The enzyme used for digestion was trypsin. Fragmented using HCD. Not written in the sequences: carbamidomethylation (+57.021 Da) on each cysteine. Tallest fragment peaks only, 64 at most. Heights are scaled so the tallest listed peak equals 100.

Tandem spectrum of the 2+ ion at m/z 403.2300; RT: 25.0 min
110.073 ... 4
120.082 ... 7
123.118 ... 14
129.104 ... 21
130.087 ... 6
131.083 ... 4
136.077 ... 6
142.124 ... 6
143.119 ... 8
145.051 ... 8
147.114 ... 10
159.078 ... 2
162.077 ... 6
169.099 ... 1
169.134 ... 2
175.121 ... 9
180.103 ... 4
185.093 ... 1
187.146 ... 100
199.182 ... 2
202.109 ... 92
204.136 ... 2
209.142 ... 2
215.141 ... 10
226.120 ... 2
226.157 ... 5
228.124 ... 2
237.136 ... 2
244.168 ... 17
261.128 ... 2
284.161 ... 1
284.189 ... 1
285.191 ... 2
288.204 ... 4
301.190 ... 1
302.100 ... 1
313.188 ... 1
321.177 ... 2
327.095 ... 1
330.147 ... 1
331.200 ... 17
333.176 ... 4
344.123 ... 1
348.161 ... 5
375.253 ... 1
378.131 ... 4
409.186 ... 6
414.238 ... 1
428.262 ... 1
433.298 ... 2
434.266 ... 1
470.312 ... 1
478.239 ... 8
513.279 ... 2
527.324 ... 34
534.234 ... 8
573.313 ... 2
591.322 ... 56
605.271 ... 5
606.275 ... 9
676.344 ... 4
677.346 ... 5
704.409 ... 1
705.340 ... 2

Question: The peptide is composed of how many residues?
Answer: Its length is 7 residues.

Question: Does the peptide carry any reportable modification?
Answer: Yes, list oxidation on M4.

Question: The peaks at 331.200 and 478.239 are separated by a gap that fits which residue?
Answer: Gap: 147.039 | Match: methionine (M) with oxidation | Residue mass: 147.035

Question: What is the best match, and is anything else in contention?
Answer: TILM(+15.99)SPK
Assignment confidence: high

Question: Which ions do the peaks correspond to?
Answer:
  147.114 y1
  244.168 y2
  331.200 y3
  478.239 y4
  591.322 y5
  704.409 y6
  215.141 b2
  129.104 y1-H2O
  130.087 y1-NH3
  226.157 y2-H2O
  313.188 y3-H2O
  414.238 y4-CH4SO
  527.324 y5-CH4SO
  573.313 y5-H2O
  187.146 a2
  185.093 internal SP
  261.128 internal LM(+15.99)
  348.161 internal LM(+15.99)S

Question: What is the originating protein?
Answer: ATP-dependent RNA helicase DHX33 (DHX33, Q9H6R0), residues 509 to 515.

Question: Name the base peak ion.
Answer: The peak at m/z 187.146 comes from a2, that is, the first 2 residues (TI), charge 1+, minus CO.